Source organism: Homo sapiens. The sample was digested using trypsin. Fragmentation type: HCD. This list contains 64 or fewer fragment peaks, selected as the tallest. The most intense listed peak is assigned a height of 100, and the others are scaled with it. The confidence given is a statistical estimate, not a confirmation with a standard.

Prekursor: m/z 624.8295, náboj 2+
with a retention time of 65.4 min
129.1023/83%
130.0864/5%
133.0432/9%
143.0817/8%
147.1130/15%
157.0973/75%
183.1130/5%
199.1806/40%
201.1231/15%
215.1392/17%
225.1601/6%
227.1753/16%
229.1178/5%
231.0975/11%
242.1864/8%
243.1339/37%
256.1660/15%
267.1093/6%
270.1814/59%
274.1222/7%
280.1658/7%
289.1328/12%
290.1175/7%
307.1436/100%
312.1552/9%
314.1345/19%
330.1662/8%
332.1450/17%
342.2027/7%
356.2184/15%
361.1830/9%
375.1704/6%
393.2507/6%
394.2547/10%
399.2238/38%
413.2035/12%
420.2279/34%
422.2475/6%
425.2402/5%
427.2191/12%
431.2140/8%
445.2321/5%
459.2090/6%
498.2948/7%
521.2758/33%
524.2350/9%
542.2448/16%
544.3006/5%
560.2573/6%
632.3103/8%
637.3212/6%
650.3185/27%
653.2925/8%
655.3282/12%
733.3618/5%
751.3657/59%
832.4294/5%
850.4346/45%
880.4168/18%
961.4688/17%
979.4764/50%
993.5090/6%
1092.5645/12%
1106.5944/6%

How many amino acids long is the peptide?
Residue count: 10.

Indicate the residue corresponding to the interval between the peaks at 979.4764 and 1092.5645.
The residue matching the gap of 113.0881 is leucine or isoleucine (L/I), residue mass 113.0841.

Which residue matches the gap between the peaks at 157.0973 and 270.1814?
Gap: 113.0841 | Match: leucine or isoleucine (L/I) | Residue mass: 113.0841

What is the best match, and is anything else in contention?
[+43.0058]-LIEVTETIC[+57.0215]K
How sure: 99%
Lower-ranked matches: -

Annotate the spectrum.
a1 129.1023 | y1-NH3 130.0864 | Imm-C(cam) 133.0432 | y1 147.1130 | b1 157.0973 | int. VT-H2O 183.1130 | int. VT 201.1231 | int. TI 215.1392 | int. EV 229.1178 | int. TE 231.0975 | a2 242.1864 | int. IE 243.1339 | b2 270.1814 | int. IC[+57.0215] 274.1222 | y2-H2O 289.1328 | y2-NH3 290.1175 | y2 307.1436 | int. EVT-H2O 312.1552 | int. TET-H2O 314.1345 | int. EVT 330.1662 | int. TET 332.1450 | int. IEV 342.2027 | int. TIC[+57.0215] 375.1704 | b3 399.2238 | y3 420.2279 | int. VTET 431.2140 | int. TETI 445.2321 | int. EVTE 459.2090 | b4 498.2948 | y4 521.2758 | y5-H2O 632.3103 | y5 650.3185 | y6-H2O 733.3618 | y6 751.3657 | y7-H2O 832.4294 | y7 850.4346 | y8-H2O 961.4688 | y8 979.4764 | y9 1092.5645

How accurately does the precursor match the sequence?
The calculated m/z equals 624.8288; accordingly, the error equals +1.0 ppm.

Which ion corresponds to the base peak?
m/z 307.1436: y2, the last 2 residues (CK), charge 1+.